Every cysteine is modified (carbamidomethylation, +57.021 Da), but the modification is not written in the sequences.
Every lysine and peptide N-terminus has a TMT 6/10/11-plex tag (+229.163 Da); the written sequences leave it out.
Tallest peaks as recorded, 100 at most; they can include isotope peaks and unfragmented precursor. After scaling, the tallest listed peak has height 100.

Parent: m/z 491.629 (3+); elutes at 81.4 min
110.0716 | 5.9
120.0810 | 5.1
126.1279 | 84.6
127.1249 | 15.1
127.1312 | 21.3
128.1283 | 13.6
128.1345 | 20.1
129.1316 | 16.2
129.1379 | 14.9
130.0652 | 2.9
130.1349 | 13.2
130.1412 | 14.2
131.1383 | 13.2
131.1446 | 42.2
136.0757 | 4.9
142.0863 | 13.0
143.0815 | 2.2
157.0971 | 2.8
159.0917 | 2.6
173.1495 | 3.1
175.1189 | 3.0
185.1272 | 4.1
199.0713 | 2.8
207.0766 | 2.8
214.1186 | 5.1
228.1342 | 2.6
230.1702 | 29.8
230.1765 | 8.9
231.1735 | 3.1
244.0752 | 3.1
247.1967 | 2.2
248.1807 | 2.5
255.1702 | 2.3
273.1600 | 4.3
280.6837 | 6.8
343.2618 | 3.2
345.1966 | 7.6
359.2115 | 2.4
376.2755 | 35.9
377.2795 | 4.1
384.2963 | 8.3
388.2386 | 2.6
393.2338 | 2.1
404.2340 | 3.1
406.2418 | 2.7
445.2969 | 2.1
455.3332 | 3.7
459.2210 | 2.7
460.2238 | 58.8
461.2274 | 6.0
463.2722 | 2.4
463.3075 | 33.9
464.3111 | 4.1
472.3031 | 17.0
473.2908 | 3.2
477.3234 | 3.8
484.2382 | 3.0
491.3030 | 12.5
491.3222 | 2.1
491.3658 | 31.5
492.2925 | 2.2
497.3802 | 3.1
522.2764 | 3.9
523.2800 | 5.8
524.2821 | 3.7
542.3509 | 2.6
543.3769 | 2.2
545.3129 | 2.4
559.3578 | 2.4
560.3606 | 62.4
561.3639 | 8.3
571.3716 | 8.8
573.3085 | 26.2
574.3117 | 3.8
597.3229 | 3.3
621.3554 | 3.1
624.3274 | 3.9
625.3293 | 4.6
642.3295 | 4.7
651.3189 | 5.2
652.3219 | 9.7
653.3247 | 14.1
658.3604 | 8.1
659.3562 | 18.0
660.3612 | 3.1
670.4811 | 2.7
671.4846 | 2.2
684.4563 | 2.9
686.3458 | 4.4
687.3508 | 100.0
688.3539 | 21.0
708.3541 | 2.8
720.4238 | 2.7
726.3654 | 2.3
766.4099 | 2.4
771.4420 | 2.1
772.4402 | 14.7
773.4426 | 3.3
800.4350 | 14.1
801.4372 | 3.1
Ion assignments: 376.2755 y1 | 463.3075 y2 | 560.3606 y3 | 280.6837 y3^2 | 345.1966 b1 | 460.2238 b2 | 573.3085 b3 | 687.3508 b4 | 800.4350 b5 | 445.2969 y2-18 | 542.3509 y3-18 | 545.3129 a3 | 659.3562 a4 | 772.4402 a5 | 228.1342 internal IN | 230.1702 tag ion | 126.1279 reporter ion | 127.1249 reporter ion | 127.1312 reporter ion | 128.1283 reporter ion | 128.1345 reporter ion | 129.1316 reporter ion | 129.1379 reporter ion | 130.1349 reporter ion | 130.1412 reporter ion | 131.1383 reporter ion | 131.1446 reporter ion | 231.1735 tag ion+i | 377.2795 y1+i | 461.2274 b2+i | 464.3111 y2+i | 561.3639 y3+i | 574.3117 b3+i | 660.3612 a4+i | 688.3539 b4+i | 773.4426 a5+i | 801.4372 b5+i
Top candidate: DDINLLPSK, very strong, 99%
Monoisotopic mass: 1471.8652 Da
Cleavages seen: 8 of 8
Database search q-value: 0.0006
Protein match: Targeting protein for Xklp2 (TPX2, Q9ULW0)
Protein positions: 349-357
Order not fixed by the main ion series: none

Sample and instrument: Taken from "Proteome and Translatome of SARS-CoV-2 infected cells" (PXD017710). Source species: Homo sapiens. Sample details: run type: fraction series; material: cells; fraction: 4. The peptides come from proteins digested with trypsin. Instrument: Q Exactive HF (fragmentation by HCD).